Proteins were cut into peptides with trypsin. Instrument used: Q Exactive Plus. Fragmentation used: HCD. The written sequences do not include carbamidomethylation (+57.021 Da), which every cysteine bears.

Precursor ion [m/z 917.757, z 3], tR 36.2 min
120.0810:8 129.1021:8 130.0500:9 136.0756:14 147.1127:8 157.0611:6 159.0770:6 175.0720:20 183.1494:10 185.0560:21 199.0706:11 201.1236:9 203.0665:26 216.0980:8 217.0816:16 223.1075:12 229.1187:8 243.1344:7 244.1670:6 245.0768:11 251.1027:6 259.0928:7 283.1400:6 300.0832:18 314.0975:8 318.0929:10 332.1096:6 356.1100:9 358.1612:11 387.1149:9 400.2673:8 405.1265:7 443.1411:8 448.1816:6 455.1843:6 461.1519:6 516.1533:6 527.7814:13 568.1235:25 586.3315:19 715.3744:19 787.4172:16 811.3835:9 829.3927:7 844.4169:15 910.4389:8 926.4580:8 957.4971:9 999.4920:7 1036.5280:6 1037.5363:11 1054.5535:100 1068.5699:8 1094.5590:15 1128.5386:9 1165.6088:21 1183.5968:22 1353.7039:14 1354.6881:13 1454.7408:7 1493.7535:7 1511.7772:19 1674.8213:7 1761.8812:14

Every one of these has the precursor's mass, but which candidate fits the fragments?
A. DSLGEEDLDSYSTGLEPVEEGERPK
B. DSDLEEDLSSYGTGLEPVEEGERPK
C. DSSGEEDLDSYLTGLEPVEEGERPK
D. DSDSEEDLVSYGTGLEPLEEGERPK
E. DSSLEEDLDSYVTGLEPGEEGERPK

(D)

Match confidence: 0.99
Marked peaks: y9 at 1054.5535; b2 at 203.0665; y10 at 1183.5968; b2-H2O at 185.0560; a2 at 175.0720; y5 at 586.3315; y14 at 1511.7772; y6 at 715.3744; b3-H2O at 300.0832; int. SE at 217.0816; y7 at 844.4169; y12 at 1353.7039; y16 at 1761.8812; imm. Y at 136.0756; y9++ at 527.7814; int. SY-CO at 223.1075; int. ED at 245.0768; y9-NH3 at 1037.5363; int. SE-H2O at 199.0706; int. EDL at 358.1612; b3 at 318.0929; b4-H2O at 387.1149; int. DL-CO at 201.1236; y8 at 957.4971; int. GTG at 216.0980; y3 at 400.2673; int. DSE-H2O at 314.0975; y1 at 147.1127; y1-H2O at 129.1021; int. DL at 229.1187; b4 at 405.1265; y15 at 1674.8213; int. EE at 259.0928; y14-H2O at 1493.7535; y13 at 1454.7408; int. LE at 243.1344; int. SY at 251.1027; y2 at 244.1670; int. DSEE at 461.1519; int. DSE at 332.1096; b5-H2O at 516.1533; int. GT at 159.0770